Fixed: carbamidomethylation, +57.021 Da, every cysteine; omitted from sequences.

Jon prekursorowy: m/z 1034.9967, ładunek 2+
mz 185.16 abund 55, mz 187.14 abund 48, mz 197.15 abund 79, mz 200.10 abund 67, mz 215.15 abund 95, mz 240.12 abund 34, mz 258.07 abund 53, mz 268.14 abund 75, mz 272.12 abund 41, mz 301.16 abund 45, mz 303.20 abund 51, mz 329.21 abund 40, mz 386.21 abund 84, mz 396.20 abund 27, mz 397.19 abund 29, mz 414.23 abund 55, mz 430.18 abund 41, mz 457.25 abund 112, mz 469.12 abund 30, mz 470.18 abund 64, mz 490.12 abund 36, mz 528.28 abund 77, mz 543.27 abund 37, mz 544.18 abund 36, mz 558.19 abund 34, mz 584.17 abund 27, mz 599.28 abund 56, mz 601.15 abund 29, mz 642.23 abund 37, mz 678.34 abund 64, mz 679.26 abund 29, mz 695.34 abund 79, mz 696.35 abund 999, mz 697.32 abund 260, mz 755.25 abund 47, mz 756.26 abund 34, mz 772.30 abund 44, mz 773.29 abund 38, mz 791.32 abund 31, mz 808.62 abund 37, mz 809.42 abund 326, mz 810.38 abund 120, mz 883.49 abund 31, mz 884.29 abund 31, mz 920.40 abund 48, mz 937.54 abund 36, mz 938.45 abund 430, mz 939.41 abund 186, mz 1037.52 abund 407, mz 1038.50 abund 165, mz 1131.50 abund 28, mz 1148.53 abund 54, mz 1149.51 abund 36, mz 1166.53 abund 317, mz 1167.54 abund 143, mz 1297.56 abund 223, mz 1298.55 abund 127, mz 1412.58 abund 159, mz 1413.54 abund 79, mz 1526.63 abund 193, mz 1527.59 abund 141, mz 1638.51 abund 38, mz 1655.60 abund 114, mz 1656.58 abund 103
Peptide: ITAQENDMEVELPAAANSR[+10.0083] 99%
Modifications: a heavy SILAC label on R19
Calculated monoisotopic mass: 2067.9771 Da
Intensity explained: 86%
Bonds covered: 15 of 18
From protein: Kinesin-like protein KIF2C (KIF2C, Q99661)
Organism: Homo sapiens
Measured neutral mass: 2067.979 Da
Order not fixed by the main ion series: I1-T2, A3-Q4, A16-N17
Assignments: 696.35 = y7, 938.45 = y9, 1037.52 = y10, 809.42 = y8, 1166.53 = y11, 697.32 = y7 13C, 1297.56 = y12, 1526.63 = y14, 939.41 = y9 13C, 1038.50 = y10 13C, 1412.58 = y13, 1167.54 = y11 13C, 1527.59 = y14 13C, 1298.55 = y12 13C, 810.38 = y8 13C, 1655.60 = y15, 457.25 = y4, 1656.58 = y15 13C, 215.15 = b2, 386.21 = y3 or a4, 197.15 = b2-H2O, 1413.54 = y13 13C, 528.28 = y5, 268.14 = b3-H2O, 678.34 = y7-H2O, 599.28 = y6, 185.16 = y1, 414.23 = b4, 1148.53 = y11-H2O, 258.07 = a3, 187.14 = a2, 920.40 = y9-H2O, 755.25 = b7-NH3, 772.30 = b7, 272.12 = y2, 543.27 = b5, 791.32 = y8-H2O, 397.19 = b4-NH3, 1131.50 = b10, 396.20 = b4-H2O

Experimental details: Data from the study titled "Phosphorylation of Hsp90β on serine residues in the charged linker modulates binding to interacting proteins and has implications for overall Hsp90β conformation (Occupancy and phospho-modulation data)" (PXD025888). Species sampled: Homo sapiens. The instrument in this experiment was Orbitrap Fusion. The fragment scans are low resolution (about ±0.5 m/z).